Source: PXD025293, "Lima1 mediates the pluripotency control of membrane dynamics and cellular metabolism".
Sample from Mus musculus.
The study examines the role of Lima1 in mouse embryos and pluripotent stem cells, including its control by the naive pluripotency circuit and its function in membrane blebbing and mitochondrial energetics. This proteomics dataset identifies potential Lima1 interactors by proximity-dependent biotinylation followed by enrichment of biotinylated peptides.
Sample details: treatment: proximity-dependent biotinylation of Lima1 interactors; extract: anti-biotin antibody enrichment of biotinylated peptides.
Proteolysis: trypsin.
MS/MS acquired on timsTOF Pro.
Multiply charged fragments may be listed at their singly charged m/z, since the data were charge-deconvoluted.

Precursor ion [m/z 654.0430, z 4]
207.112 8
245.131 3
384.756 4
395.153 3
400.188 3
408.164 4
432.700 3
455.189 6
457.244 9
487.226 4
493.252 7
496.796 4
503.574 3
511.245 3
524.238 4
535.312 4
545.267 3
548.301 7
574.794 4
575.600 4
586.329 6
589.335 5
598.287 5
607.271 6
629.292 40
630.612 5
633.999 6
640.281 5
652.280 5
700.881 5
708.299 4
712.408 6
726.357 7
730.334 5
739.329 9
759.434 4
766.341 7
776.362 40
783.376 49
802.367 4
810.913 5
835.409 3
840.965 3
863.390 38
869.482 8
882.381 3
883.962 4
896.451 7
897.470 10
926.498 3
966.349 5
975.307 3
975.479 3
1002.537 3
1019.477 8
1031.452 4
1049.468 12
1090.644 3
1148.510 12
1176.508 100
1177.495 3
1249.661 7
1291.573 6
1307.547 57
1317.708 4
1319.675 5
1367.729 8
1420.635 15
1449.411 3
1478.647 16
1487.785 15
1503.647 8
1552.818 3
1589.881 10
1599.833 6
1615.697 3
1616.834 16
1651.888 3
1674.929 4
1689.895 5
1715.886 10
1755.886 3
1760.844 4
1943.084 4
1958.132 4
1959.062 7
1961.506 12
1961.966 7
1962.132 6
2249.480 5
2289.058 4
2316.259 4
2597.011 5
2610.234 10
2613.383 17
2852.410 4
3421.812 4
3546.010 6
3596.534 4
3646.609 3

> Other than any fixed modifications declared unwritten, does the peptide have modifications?
No, there is none to report.

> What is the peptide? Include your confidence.
DVYHHTFFEMLGSWSFGDYFK
Confidence in the match: near certain, 99%

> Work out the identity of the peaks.
- 457.244: y3+
- 629.292: y5+
- 776.362: y6+
- 863.390: y7+
- 1049.468: y8+
- 652.280: b5+
- 524.238: b8++
- 1176.508: b9+
- 1307.547: b10+
- 1420.635: b11+
- 739.329: b12++
- 1031.452: y8-H2O+
- 882.381: b7-H2O+
- 1148.510: a9+

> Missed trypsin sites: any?
Count: 0.

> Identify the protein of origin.
Alanine--tRNA ligase, cytoplasmic (Aars1, Q8BGQ7), residues 91 to 111.

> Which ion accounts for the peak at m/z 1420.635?
m/z 1420.635: b11+, the first 11 residues (DVYHHTFFEML), charge 1+.